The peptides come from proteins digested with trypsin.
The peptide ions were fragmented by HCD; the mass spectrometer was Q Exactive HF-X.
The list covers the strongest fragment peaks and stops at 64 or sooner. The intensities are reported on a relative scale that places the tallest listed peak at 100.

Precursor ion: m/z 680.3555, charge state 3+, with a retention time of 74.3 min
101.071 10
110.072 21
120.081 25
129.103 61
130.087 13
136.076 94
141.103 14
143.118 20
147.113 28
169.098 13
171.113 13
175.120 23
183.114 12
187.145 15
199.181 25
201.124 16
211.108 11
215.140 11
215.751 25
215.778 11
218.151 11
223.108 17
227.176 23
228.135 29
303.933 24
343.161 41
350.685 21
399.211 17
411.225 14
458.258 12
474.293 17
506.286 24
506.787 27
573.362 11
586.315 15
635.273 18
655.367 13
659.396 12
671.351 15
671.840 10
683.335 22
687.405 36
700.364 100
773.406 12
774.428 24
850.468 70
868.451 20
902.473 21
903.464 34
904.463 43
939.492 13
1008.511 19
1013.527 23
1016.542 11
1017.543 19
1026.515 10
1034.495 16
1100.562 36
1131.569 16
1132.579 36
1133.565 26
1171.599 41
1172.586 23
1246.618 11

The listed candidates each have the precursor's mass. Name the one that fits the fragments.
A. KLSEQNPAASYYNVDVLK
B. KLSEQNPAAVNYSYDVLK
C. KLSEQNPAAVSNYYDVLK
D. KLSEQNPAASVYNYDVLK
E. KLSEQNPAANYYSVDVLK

KLSEQNPAASYYNVDVLK, choice A. Matching the b and y ions to the spectrum gives 16 for A, 11 for B, 11 for C, 13 for D and 12 for E.

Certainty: 99%
Marked peaks: 101.071 [immonium Q] | 129.103 [y1-H2O] | 130.087 [y1-NH3] | 136.076 [immonium Y] | 141.103 [PA-CO internal] | 147.113 [y1] | 169.098 [PA internal] | 183.114 [LS-H2O internal] | 201.124 [LS internal] | 350.685 [b6^2] | 399.211 [b7^2] | 458.258 [b4] | 474.293 [y4] | 573.362 [y5] | 586.315 [b5] | 683.335 [b6-NH3] | 687.405 [y6] | 700.364 [b6] | 850.468 [y7] | 868.451 [b8] | 939.492 [b9] | 1008.511 [b10-H2O] | 1013.527 [y8] | 1026.515 [b10] | 1100.562 [y9] | 1171.599 [y10]